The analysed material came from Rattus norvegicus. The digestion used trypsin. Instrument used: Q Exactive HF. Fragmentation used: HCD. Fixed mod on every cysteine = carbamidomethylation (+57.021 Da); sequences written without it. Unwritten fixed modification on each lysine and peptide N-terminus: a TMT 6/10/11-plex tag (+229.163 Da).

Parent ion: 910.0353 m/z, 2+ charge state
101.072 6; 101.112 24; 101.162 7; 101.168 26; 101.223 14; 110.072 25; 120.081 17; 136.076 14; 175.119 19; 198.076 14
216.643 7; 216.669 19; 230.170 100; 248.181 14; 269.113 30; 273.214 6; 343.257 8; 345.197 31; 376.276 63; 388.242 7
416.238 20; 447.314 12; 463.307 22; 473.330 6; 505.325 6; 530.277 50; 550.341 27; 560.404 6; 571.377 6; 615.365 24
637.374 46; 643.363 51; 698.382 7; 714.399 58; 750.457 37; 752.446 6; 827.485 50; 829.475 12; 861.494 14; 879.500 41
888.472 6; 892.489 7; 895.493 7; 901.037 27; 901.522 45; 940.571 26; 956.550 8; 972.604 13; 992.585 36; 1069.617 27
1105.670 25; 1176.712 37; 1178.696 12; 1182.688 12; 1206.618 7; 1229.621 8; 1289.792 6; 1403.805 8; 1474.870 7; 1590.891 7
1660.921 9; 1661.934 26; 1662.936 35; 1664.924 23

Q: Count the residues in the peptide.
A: 13 amino acid residues.

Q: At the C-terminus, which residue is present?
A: It is lysine (K).

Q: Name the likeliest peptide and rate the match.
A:
1. DANIALLELSSSK (99%)

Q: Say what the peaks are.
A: 230.170 = cleaved tag; 376.276 = y(1)+; 714.399 = b(5)+; 643.363 = b(4)+; 827.485 = b(6)+; 530.277 = b(3)+; 637.374 = y(4)+; 901.522 = precursor-NH3++; 879.500 = y(6)+; 750.457 = y(5)+; 1176.712 = y(9)+; 992.585 = y(7)+; 345.197 = b(1)+; 1069.617 = b(8)+; 901.037 = precursor-H2O++; 550.341 = y(3)+; 940.571 = b(7)+; 1105.670 = y(8)+; 615.365 = a(4)+; 463.307 = y(2)+; 416.238 = b(2)+; 861.494 = y(6)-H2O+; 1182.688 = b(9)+; 388.242 = a(2)+; 1474.870 = y(12)+; 1289.792 = y(10)+

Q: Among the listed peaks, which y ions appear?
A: y1, y2, y3, y4, y5, y6, y7, y8, y9, y10 and y12.